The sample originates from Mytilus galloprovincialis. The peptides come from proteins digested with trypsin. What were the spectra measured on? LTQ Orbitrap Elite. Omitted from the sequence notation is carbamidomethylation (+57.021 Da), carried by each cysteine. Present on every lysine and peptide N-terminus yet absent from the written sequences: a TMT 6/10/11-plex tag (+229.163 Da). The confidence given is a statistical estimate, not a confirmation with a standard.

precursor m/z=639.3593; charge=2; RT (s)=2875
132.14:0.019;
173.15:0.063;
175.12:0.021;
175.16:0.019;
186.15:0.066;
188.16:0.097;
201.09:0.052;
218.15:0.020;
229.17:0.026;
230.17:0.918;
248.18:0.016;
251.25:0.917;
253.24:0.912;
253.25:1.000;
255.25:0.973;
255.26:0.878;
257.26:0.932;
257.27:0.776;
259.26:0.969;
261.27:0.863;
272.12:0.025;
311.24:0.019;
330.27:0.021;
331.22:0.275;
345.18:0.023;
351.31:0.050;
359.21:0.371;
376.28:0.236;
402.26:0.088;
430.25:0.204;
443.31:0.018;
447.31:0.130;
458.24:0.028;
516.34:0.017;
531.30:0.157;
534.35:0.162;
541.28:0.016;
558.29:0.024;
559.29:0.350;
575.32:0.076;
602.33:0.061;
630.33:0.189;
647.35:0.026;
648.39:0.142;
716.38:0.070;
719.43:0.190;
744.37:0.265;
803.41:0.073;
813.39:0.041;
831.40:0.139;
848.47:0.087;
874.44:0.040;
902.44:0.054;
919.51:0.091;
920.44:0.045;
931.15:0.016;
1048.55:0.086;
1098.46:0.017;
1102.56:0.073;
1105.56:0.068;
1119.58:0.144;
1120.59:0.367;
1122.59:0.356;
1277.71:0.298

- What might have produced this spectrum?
  EAEANSAK
Estimated probability: 99%
Alternatives: none close

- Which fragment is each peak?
  230.17 → cleaved tag
272.12 → int. AEA
331.22 → a1
359.21 → b1
376.28 → y1
402.26 → a2
430.25 → b2
447.31 → y2
516.34 → y3-H2O
531.30 → a3
534.35 → y3
541.28 → b3-H2O
559.29 → b3
602.33 → a4
630.33 → b4
648.39 → y4
716.38 → a5
719.43 → y5
744.37 → b5
803.41 → a6
813.39 → b6-H2O
831.40 → b6
848.47 → y6
874.44 → a7
902.44 → b7
919.51 → y7
1277.71 → parent

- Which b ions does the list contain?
  b1, b2, b3, b4, b5, b6 and b7.

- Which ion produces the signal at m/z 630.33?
  The ion at m/z 630.33 is b4, corresponding to the first 4 residues (EAEA), charge 1+.